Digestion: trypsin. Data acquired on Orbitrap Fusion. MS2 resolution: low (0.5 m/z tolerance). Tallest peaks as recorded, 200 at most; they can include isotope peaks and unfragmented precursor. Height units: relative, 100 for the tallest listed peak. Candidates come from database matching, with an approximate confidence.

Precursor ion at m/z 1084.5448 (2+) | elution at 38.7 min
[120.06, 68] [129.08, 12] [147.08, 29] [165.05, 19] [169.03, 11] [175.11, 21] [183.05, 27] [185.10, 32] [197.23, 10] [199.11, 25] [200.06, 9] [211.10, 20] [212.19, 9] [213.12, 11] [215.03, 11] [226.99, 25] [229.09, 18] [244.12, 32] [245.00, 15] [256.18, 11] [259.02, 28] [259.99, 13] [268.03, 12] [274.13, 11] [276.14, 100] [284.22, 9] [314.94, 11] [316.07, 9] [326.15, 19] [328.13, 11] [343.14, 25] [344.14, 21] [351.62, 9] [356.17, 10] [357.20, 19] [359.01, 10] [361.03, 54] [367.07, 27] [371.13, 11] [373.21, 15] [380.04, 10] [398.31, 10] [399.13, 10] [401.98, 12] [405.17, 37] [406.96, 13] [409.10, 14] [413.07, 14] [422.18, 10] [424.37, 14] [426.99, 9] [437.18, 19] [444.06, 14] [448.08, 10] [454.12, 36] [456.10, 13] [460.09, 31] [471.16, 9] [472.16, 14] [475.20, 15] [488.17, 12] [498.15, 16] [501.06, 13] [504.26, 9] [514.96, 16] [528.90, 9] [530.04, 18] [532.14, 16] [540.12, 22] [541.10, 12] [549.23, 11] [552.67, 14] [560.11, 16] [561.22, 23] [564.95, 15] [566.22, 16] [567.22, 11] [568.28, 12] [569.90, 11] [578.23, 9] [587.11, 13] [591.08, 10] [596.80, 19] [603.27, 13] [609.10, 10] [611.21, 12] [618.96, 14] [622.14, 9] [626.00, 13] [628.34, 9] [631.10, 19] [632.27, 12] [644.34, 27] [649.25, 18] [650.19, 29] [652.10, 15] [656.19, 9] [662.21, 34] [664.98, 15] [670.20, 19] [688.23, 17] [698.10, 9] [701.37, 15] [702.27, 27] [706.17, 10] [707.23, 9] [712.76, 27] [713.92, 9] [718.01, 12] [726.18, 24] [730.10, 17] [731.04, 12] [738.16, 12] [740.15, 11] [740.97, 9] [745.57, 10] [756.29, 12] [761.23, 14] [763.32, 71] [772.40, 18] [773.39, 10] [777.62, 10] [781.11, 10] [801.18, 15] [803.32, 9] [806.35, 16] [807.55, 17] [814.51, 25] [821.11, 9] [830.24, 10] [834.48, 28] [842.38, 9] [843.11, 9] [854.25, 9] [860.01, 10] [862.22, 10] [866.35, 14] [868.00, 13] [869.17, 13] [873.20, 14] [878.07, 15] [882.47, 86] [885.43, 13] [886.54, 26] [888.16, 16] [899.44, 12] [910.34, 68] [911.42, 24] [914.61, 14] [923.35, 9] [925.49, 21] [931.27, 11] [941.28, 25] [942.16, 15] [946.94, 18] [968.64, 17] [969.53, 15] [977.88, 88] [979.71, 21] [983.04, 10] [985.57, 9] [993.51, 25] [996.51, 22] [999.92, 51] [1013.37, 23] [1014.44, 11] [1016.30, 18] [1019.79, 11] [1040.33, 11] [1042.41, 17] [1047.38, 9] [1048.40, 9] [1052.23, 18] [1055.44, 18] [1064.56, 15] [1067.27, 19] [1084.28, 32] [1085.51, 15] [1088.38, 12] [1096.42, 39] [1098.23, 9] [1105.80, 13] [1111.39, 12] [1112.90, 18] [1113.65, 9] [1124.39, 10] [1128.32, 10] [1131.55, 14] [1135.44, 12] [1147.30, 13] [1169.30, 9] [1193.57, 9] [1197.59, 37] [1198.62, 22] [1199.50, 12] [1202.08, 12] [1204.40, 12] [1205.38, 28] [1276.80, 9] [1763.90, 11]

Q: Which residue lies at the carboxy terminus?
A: The residue is arginine (R).

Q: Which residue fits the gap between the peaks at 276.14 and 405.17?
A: Observed difference: 129.03. Matching residue: glutamate (E). Residue mass: 129.04.

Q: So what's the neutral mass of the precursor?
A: That works out to 2167.075 Da: (m/z − 1.00728) × 2.

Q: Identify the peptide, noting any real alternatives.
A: FQEPIDQLTWFTTTVWR (confidence 0.99)

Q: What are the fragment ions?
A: 175.11 y(1); 361.03 y(2); 460.09 y(3); 561.22 y(4); 662.21 y(5); 763.32 y(6); 910.34 y(7); 1096.42 y(8); 1197.59 y(9); 882.47 y(14)++; 276.14 b(2); 405.17 b(3); 259.02 b(2)-NH3; 702.27 a(6); 830.24 a(7); 911.42 y(7) iso1; 1198.62 y(9) iso1

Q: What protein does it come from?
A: IP20969p (CG33462-RA, B3DNG4, Drosophila melanogaster), residues 162 to 178; it is shared, with other genes numbering 1.